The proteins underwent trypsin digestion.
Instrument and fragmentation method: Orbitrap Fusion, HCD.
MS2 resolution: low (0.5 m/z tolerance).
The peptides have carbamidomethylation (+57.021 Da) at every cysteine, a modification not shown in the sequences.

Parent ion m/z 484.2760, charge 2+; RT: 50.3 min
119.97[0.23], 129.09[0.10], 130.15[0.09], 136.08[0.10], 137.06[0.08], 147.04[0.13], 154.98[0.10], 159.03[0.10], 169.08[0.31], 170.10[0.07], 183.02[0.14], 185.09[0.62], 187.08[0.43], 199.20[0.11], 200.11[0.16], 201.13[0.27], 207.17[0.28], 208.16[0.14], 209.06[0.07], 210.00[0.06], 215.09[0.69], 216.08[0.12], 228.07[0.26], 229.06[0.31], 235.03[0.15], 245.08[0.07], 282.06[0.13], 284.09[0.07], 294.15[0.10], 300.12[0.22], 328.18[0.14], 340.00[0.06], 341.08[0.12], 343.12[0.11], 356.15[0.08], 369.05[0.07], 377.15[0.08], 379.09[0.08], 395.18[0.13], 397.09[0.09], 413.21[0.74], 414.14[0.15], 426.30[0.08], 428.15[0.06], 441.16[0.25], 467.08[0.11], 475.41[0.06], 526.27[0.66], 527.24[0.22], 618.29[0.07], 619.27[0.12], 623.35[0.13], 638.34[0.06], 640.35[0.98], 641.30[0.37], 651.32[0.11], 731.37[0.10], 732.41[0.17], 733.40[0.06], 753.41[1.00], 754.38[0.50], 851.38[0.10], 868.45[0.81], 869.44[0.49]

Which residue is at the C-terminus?
R, that is, arginine.

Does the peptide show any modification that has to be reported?
Yes, the peptide carries a heavy SILAC label on R8.

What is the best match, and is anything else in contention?
VDLNILDR[Label:13C(6)15N(4)] (99%)

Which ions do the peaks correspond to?
y1 185.09
a2 187.08
b2 215.09
y2 or a3 300.12
b3 328.18
y6^2 377.15
y3-H2O 395.18
y3 413.21
y3 isotope 414.14
precursor-H2O^2 475.41
y4 526.27
y4 isotope 527.24
y5-NH3 623.35
y5 640.35
y5 isotope 641.30
b6-NH3 651.32
y6 753.41
y6 isotope 754.38
y7-NH3 851.38
y7 868.45
y7 isotope 869.44

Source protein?
Protein SSD1 (SSD1, P24276), residues 869 to 876.